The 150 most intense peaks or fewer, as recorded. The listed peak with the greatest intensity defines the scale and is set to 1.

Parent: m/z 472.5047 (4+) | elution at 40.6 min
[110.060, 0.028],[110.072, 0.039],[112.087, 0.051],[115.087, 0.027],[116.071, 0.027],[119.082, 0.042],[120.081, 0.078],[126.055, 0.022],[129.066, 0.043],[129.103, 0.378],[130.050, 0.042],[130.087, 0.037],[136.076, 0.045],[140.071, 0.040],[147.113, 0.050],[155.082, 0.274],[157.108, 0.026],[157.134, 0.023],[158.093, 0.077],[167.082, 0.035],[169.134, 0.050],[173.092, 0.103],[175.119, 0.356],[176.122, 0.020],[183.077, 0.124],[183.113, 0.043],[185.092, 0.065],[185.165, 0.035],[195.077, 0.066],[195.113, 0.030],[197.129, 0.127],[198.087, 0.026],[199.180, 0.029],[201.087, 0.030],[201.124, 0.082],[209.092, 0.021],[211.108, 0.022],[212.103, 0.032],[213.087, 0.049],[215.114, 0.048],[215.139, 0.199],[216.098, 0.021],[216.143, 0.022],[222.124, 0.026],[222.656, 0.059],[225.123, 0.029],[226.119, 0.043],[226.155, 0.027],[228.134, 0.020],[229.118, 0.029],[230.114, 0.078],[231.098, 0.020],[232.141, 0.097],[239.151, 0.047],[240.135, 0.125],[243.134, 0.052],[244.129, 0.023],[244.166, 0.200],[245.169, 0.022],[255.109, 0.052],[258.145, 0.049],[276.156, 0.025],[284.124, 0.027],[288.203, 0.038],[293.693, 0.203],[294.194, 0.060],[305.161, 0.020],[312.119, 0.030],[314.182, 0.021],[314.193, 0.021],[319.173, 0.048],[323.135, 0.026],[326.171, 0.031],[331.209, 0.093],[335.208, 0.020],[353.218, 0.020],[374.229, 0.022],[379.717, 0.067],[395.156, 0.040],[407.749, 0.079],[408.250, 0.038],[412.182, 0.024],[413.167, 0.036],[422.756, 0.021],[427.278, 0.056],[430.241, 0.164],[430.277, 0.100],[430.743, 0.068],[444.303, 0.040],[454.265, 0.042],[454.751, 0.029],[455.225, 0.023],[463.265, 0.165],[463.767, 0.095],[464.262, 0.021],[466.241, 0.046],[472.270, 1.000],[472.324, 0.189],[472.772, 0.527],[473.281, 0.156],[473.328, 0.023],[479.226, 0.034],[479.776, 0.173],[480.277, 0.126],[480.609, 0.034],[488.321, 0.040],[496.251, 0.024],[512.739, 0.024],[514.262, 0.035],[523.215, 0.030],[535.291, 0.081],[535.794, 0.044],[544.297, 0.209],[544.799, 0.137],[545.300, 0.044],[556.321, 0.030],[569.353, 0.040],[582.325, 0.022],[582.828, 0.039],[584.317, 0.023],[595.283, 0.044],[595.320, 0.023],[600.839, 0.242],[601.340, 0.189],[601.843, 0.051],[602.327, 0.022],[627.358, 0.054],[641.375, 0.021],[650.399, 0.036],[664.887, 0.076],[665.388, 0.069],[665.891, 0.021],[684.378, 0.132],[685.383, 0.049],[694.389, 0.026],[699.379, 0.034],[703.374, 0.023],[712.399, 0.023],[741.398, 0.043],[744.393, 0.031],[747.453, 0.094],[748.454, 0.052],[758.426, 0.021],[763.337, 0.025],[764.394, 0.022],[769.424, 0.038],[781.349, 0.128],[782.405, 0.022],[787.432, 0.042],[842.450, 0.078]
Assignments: 112.087 = imm(R-NH3) | 157.108 = y1-H2O | 158.093 = y1-NH3 | 173.092 = a2 | 175.119 = y1 | 176.122 = y1 isotope | 183.077 = b2-H2O | 201.087 = b2 | 222.656 = y3++ | 312.119 = b3-H2O | 314.182 = y5-NH3++ | 314.193 = y2-NH3 | 379.717 = y6++ | 413.167 = b4-H2O | 427.278 = y3-NH3 | 430.241 = y7++ | 430.743 = y7++ isotope | 444.303 = y3 | 479.776 = y8++ | 480.277 = y8++ isotope | 535.291 = y9-H2O++ | 535.794 = y9-H2O++ isotope | 544.297 = y9++ | 544.799 = y9++ isotope | 545.300 = y9++ 2nd isotope | 556.321 = y4-NH3 | 600.839 = y10++ | 601.340 = y10++ isotope | 601.843 = y10++ 2nd isotope | 627.358 = y5-NH3 | 664.887 = y11++ | 665.388 = y11++ isotope | 665.891 = y11++ 2nd isotope | 741.398 = y6-NH3 | 758.426 = y6 | 782.405 = b7-H2O | 842.450 = y7-NH3
Best match: EAETQKLEVTNAELRR 99%
Modified residues: none
Chemical formula: C78H135N25O29
Monoisotopic mass: 1885.9858 Da
Mass error: +2.1 ppm
Bond coverage: 9 of 15
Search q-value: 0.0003
Protein: Ciliary rootlet coiled-coil protein 2 (Crocc2, F6XLV1)
Position in protein: 528-543
Protein's organism: Mus musculus
Neutral mass: 1885.990 Da

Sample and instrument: Sample source (organism): Mus musculus. Enzyme: trypsin. Run on Q Exactive HF, fragmented with HCD.